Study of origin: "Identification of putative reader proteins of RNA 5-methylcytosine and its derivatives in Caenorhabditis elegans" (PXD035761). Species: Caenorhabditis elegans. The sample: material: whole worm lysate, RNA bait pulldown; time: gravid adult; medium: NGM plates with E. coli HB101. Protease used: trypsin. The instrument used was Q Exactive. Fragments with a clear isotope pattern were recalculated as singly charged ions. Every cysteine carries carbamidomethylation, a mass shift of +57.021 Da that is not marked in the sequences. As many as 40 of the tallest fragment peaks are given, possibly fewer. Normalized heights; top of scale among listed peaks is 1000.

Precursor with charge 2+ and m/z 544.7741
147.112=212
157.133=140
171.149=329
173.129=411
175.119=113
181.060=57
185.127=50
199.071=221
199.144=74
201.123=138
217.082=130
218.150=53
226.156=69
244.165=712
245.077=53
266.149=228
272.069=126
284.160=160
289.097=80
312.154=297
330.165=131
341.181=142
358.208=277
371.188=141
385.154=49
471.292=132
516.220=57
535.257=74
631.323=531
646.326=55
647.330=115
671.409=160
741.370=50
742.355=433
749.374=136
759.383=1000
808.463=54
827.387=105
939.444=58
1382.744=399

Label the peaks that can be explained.
| m/z | ion |
|---|---|
| 147.112 | y1+ |
| 244.165 | y2+ |
| 358.208 | y3+ |
| 471.292 | y4+ |
| 631.323 | y5+ |
| 759.383 | y6+ |
| 217.082 | b2+ |
| 330.165 | b3+ |
| 226.156 | y2-H2O+ |
| 341.181 | y3-NH3+ |
| 742.355 | y6-NH3+ |
| 199.071 | b2-H2O+ |
| 312.154 | b3-H2O+ |
| 173.129 | int SI-CO |
| 201.123 | int SI |
| 289.097 | int QC |
| 516.220 | int QCLN |

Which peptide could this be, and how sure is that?
(+42.01)-SSIQCLNPK (99%)

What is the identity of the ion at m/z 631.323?
That's y5+ at m/z 631.323, in other words the last 5 residues (CLNPK), charge 1+.

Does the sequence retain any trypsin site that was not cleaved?
It has none.